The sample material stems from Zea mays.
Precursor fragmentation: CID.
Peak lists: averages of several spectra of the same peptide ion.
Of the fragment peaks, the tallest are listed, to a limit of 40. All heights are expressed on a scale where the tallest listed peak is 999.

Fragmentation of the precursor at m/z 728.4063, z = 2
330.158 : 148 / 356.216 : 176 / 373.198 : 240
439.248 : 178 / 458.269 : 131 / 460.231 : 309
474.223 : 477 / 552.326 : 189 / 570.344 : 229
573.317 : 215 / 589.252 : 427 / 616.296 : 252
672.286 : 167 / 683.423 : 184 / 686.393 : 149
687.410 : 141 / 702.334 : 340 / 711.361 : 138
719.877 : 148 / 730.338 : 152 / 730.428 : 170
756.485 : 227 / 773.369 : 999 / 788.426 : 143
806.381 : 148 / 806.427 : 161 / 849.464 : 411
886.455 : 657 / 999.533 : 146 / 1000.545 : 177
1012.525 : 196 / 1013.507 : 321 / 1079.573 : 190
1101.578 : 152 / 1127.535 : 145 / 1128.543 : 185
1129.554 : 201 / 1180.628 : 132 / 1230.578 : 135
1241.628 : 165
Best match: LIETLLAIDPSDR
Est. probability: 99%
Chemical formula: C64H110N16O22 | Monoisotopic mass: 1454.7981 Da | Bond coverage: 7 of 12 | Order not shown by the fragments: L1-E3, P10-R13
Assignments:
330.158 : 148 [unknown] / 356.216 : 176 [b3+] / 373.198 : 240 [unknown]
439.248 : 178 [b4-H2O+] / 458.269 : 131 [unknown] / 460.231 : 309 [unknown]
474.223 : 477 [y4+] / 552.326 : 189 [b5-H2O+] / 570.344 : 229 [b5+]
573.317 : 215 [unknown] / 589.252 : 427 [y5+] / 616.296 : 252 [unknown]
672.286 : 167 [unknown] / 683.423 : 184 [b6+] / 686.393 : 149 [unknown]
687.410 : 141 [unknown] / 702.334 : 340 [y6+] / 711.361 : 138 [unknown]
719.877 : 148 [prec-NH3++] / 730.338 : 152 [unknown] / 730.428 : 170 [unknown]
756.485 : 227 [unknown] / 773.369 : 999 [y7+] / 788.426 : 143 [unknown]
806.381 : 148 [unknown] / 806.427 : 161 [unknown] / 849.464 : 411 [unknown]
886.455 : 657 [y8+] / 999.533 : 146 [y9+] / 1000.545 : 177 [y9+ 13C]
1012.525 : 196 [unknown] / 1013.507 : 321 [unknown] / 1079.573 : 190 [unknown]
1101.578 : 152 [unknown] / 1127.535 : 145 [unknown] / 1128.543 : 185 [unknown]
1129.554 : 201 [unknown] / 1180.628 : 132 [unknown] / 1230.578 : 135 [unknown]
1241.628 : 165 [unknown]